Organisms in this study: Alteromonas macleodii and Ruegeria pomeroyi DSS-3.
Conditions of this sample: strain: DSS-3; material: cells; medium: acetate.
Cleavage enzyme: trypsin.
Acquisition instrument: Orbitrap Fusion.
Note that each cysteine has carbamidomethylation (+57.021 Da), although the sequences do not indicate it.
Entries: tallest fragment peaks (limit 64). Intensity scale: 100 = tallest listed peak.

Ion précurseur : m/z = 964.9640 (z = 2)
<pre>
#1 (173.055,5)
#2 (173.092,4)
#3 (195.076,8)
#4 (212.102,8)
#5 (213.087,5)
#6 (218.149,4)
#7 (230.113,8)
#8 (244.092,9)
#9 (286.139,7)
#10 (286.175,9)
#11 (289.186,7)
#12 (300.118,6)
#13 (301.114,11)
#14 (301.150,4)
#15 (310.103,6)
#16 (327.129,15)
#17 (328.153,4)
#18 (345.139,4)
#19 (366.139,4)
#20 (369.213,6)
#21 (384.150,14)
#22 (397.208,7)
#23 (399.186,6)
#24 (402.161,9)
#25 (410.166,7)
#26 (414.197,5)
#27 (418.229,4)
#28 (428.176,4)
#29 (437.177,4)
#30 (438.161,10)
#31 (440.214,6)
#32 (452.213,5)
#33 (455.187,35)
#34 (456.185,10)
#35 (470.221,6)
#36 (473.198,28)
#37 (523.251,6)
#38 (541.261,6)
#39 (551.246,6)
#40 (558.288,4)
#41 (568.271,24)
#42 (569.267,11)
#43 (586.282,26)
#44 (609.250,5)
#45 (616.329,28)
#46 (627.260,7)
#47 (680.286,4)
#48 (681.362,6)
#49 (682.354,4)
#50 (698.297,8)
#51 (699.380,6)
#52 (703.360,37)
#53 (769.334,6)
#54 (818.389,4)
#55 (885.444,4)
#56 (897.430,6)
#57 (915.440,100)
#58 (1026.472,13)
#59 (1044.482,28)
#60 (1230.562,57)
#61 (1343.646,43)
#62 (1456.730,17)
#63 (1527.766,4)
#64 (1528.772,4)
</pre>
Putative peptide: GDQTAIIWEPDSPTEAAK [near certain, 99%]
Modified residues: none
Formula: C84H129N21O31
Theoretical neutral mass: 1927.9163 Da
Precursor error: -1.5 ppm
Backbone bonds with an ion: 14 of 17
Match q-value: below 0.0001
Protein's organism: Ruegeria pomeroyi
Observed mass: 1927.913 Da
What each peak is:
b2: 173.06
int(TA): 173.09
int(QT-H2O): 212.10
int(PD): 213.09
y2: 218.15
int(QT): 230.11
int(DQ): 244.09
int(SPT): 286.14
int(TAI): 286.18
y3: 289.19
int(PDS): 300.12
b3: 301.11
int(QTA): 301.15
int(DQT-H2O): 327.13
int(DQT): 345.14
b4-H2O: 384.15
int(PTEA): 399.19
b4: 402.16
y4: 418.23
b5-H2O: 455.19
int(PTEAA): 470.22
b5: 473.20
a6: 558.29
b6-H2O: 568.27
b6: 586.28
y6: 616.33
int(PDSPTE): 627.26
y7: 703.36
y8: 818.39
b8: 885.44
y9-H2O: 897.43
y9: 915.44
y10-H2O: 1026.47
y10: 1044.48
y11: 1230.56
y12: 1343.65
y13: 1456.73
y14: 1527.77
y14 M+1: 1528.77